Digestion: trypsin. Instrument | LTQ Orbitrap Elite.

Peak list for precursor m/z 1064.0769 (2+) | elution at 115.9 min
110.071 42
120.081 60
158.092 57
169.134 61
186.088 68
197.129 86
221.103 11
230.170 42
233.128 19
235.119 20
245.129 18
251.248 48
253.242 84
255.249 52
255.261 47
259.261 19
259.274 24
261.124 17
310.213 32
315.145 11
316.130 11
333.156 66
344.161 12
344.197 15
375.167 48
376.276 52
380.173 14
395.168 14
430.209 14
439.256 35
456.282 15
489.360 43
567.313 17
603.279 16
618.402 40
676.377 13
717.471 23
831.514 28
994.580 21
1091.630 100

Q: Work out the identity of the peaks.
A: {"y1 +K[+229.1629]": 376.276, "y2 +I": 489.360, "y3 +E": 618.402, "y4 +V": 717.471, "y5 +N": 831.514, "y6 +Y": 994.580, "y7 +P": 1091.630, "b2 +NA": 186.088, "b3 +F": 333.156, "b4 +P": 430.209, "b3-H2O": 315.145, "b3-NH3": 316.130, "a2": 158.092, "PV-CO internal": 169.134, "PV internal": 197.129, "PY-CO internal": 233.128, "HP internal": 235.119, "FP internal": 245.129, "PY internal": 261.124, "PVI internal": 310.213, "FPV internal": 344.197, "PYN internal": 375.167, "EQH internal": 395.168, "PVIE internal": 439.256, "PVIEQ internal": 567.313, "PYNVE internal": 603.279, "imm. H": 110.071, "imm. F": 120.081, "tag ion": 230.170}

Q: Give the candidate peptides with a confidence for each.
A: NAFPVIEQHPYNVEIK[+229.1629]
Conf.: very strong

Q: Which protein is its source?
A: Vitellogenin (MGAL_10B083961, A0A8B6F3S5), residues 1261 to 1276.

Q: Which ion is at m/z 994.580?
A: What appears at m/z 994.580 is y6, namely the last 6 residues (YNVEIK), charge 1+.

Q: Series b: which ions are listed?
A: b2, b3 and b4.